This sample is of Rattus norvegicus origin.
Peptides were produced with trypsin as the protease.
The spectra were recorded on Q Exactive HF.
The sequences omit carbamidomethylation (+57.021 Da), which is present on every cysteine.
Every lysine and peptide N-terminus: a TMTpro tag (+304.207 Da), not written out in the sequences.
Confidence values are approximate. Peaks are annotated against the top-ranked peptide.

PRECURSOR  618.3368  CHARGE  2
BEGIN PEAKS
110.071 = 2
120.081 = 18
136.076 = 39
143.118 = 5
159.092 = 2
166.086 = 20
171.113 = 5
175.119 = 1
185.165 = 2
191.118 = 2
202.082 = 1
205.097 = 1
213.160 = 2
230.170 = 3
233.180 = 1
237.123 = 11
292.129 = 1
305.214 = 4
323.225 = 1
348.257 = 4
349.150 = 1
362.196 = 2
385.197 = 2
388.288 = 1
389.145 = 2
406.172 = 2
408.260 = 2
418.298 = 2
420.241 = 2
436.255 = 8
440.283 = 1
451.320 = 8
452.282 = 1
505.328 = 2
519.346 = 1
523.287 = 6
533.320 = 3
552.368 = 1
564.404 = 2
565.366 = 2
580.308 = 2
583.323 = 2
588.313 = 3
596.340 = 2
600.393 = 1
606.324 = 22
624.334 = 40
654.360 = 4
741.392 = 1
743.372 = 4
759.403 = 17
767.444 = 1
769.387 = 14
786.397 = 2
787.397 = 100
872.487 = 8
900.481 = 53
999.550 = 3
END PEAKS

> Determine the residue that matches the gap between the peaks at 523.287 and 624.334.
Observed difference: 101.047. Matching residue: threonine (T). Residue mass: 101.048.

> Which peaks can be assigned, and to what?
immonium F (120.08); immonium Y (136.08); internal VA-CO (143.12); y1 (166.09); internal VA (171.11); internal LV-CO (185.17); internal LV (213.16); y2 (237.12); whole tag (305.21); a1 (408.26); b1 (436.26); b2 (523.29); a3 (596.34); b3-H2O (606.32); b3 (624.33); a4 (759.40); b4-H2O (769.39); b4 (787.40); a5 (872.49); b5 (900.48); b6 (999.55)

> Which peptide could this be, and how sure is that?
MSTYLVAF 0.99